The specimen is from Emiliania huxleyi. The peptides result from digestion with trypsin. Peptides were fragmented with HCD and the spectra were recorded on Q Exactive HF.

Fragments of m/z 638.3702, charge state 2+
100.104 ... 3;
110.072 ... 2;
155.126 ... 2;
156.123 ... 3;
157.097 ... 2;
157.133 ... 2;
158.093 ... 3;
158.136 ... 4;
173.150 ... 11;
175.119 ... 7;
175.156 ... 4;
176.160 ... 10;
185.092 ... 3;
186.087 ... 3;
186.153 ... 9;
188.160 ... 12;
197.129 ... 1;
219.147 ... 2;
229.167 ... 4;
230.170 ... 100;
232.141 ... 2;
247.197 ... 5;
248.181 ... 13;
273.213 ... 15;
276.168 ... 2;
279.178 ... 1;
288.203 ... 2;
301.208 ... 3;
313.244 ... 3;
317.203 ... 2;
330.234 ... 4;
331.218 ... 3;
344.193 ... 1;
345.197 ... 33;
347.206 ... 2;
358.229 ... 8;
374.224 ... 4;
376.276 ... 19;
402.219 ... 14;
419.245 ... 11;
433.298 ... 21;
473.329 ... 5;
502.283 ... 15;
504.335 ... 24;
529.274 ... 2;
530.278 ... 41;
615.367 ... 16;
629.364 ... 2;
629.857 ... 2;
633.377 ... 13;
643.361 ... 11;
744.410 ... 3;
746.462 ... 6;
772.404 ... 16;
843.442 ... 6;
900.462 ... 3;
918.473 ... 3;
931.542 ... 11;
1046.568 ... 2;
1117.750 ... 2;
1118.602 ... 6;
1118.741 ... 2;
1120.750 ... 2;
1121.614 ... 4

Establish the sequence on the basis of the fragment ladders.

Neutral precursor mass: 1274.726 Da, from m/z 638.3702 at charge 2+.

y ions read from the C-terminal end; the starting point is water plus a proton (19.018):
y1 376.276: +357.258 = K(+229.16)
y2 433.298: +57.022 = G
y3 504.335: +71.037 = A
y4 633.377: +129.042 = E
y5 746.462: +113.085 = L/I
y7 931.542: +185.080 = maybe A + N, or G + Q; order not shown
Final y -> MH+: 344.19 = D with the terminal +229.16

Series: b; read from: N-terminus; start: a proton (1.007):
b1 345.197: +344.190 = D with the terminal +229.16
b2 402.219: +57.022 = G
b3 530.278: +128.059 = Q
b4 643.361: +113.083 = L/I
b5 772.404: +129.043 = E
b6 843.442: +71.038 = A
b7 900.462: +57.020 = G
MH+ - H2O - last b ion: 357.26 = K(+229.16)

(tmt)-DGQIEAGK(tmt), calculated mass 1274.724 Da, is the peptide that was matched. These steps cannot tell L from I.

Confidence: 0.99
Annotated peaks: 230.170 = whole tag; 530.278 = b3; 345.197 = b1; 504.335 = y3; 433.298 = y2; 376.276 = y1; 615.367 = y4-H2O; 772.404 = b5; 502.283 = a3; 402.219 = b2; 633.377 = y4; 643.361 = b4; 931.542 = y7; 746.462 = y5; 843.442 = b6; 374.224 = a2; 900.462 = b7; 744.410 = a5; 158.093 = internal GQ-CO; 186.087 = internal GQ; 629.857 = precursor-NH3^2; 629.364 = precursor-H2O^2; 317.203 = a1